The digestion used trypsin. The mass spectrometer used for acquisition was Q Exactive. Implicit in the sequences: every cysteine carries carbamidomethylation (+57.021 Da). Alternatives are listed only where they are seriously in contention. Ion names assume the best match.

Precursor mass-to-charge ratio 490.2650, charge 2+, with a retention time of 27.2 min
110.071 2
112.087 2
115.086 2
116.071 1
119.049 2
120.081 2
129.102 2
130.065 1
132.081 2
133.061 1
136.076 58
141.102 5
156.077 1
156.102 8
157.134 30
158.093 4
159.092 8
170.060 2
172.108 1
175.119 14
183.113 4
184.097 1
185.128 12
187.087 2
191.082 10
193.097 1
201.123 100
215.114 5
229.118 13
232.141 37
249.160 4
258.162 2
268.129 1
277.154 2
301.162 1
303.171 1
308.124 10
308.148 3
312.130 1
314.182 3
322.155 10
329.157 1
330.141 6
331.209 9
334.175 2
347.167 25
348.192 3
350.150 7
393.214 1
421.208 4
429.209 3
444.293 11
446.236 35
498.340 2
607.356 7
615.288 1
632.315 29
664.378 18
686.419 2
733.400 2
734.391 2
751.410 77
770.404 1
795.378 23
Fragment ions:
mz,ion
175.119,y1 +R
232.141,y2 +G
331.209,y3 +V
444.293,y4 +L
607.356,y5 +Y
664.378,y6 +G
751.410,y7 +S
229.118,b2 +DI
158.093,y1-NH3
215.114,y2-NH3
314.182,y3-NH3
733.400,y7-H2O
734.391,y7-NH3
201.123,a2
249.160,int(YL-CO)
277.154,int(YL)
308.124,int(SGY)
334.175,int(GYL)
421.208,int(ISGY)
112.087,immonium R-NH3
136.076,immonium Y
Suggested sequence: DISGYLVGR
Estimated confidence: confident, 99%
Mods: none
Formula: C43H70N12O14
Monoisotopic mass: 978.5134 Da
Precursor error: +2.0 ppm
Intensity explained: 60%
Cleavages seen: 7 of 8
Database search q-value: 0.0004
Observed mass: 978.515 Da